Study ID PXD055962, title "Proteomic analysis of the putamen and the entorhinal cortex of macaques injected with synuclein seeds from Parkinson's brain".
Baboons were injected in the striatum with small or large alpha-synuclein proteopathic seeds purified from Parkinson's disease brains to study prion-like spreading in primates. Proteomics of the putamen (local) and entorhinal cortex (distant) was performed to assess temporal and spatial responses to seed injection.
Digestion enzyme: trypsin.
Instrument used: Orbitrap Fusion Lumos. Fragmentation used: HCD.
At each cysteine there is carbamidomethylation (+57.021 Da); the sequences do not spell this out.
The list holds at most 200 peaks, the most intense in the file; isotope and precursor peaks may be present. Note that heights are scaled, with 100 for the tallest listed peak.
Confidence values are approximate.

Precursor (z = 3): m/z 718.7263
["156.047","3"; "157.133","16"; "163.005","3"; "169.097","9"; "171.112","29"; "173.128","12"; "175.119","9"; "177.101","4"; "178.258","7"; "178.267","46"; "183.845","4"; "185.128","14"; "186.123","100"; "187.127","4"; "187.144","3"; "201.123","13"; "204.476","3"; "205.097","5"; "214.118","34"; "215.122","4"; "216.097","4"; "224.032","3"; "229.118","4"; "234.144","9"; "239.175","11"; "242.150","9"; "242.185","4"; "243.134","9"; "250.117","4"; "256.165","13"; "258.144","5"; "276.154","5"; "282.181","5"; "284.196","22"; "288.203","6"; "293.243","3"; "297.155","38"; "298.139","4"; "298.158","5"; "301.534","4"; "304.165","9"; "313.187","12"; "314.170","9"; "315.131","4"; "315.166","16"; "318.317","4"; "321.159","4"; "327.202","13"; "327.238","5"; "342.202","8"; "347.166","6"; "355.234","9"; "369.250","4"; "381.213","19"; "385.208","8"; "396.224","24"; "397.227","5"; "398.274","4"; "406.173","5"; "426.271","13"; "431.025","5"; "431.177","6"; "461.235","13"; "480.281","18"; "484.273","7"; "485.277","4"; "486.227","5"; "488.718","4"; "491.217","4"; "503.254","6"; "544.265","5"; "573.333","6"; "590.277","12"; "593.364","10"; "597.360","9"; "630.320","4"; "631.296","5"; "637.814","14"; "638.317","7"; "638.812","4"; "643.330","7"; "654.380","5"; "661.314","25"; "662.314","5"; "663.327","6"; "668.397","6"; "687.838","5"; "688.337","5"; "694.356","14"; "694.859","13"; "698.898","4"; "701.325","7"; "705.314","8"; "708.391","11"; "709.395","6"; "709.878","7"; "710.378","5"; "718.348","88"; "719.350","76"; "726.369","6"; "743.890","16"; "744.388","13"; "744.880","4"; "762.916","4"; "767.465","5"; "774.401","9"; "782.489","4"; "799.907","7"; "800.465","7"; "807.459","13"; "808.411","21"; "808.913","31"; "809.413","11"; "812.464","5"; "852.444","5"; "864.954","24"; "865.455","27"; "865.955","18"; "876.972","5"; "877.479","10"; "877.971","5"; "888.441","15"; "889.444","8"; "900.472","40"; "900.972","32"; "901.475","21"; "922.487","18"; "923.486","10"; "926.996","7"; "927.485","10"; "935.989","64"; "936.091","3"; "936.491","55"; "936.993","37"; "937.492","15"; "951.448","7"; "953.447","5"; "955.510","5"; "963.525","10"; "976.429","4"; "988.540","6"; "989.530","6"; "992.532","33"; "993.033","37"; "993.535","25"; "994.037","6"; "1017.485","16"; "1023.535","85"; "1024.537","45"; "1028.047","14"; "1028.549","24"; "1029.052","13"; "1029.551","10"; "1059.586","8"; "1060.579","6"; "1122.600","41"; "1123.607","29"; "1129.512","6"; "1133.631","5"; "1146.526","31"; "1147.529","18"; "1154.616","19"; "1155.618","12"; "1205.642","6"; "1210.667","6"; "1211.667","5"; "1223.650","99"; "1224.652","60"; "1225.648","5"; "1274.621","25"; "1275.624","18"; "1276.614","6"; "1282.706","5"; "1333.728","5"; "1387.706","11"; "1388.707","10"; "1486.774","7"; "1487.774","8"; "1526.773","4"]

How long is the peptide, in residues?
It contains 20 residues.

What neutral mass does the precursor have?
By the relation M = (m/z − 1.00728) × 3, M is 2153.157 Da.

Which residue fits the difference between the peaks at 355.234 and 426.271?
The peaks are 71.037 apart, matching alanine (A) with residue mass 71.037.

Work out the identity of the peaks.
276.15	y2 +EK
461.24	y4 +NA
590.28	y5 +E
661.31	y6 +A
774.40	y7 +L
888.44	y8 +N
1017.49	y9 +E
1146.53	y10 +E
1274.62	y11 +K
637.81	y11(2+)
1387.71	y12 +L
694.36	y12(2+)
1486.77	y13 +V
743.89	y13(2+)
808.41	y14(2+) +E
864.95	y15(2+) +L
900.47	y16(2+) +A
935.99	y17(2+) +A
992.53	y18(2+) +I
1028.05	y19(2+) +A
171.11	b2 +VA
284.20	b3 +I
355.23	b4 +A
426.27	b5 +A
668.40	b7 +LE
767.47	b8 +V
258.14	y2-H2O
927.49	y17-NH3(2+)
327.24	a4
398.27	a5
256.17	int. AIA
314.17	int. ALE
315.13	int. AEN
327.20	int. AIAA
342.20	int. LEV
369.25	int. IAAL
385.21	int. AALE
638.32	y11(2+) iso1
662.31	y6 iso1
694.86	y12(2+) iso1
744.39	y13(2+) iso1
808.91	y14(2+) iso1
809.41	y14(2+) iso2
865.46	y15(2+) iso1
865.96	y15(2+) iso2
889.44	y8 iso1
900.97	y16(2+) iso1
901.48	y16(2+) iso2
936.49	y17(2+) iso1
936.99	y17(2+) iso2
937.49	y17(2+) iso3
993.03	y18(2+) iso1
993.54	y18(2+) iso2
994.04	y18(2+) iso3
1028.55	y19(2+) iso1
1029.05	y19(2+) iso2
1029.55	y19(2+) iso3
1147.53	y10 iso1
1275.62	y11 iso1
1388.71	y12 iso1
1487.77	y13 iso1

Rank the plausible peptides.
1. VAIAALEVLKEENLAENAEK (confident, 99%)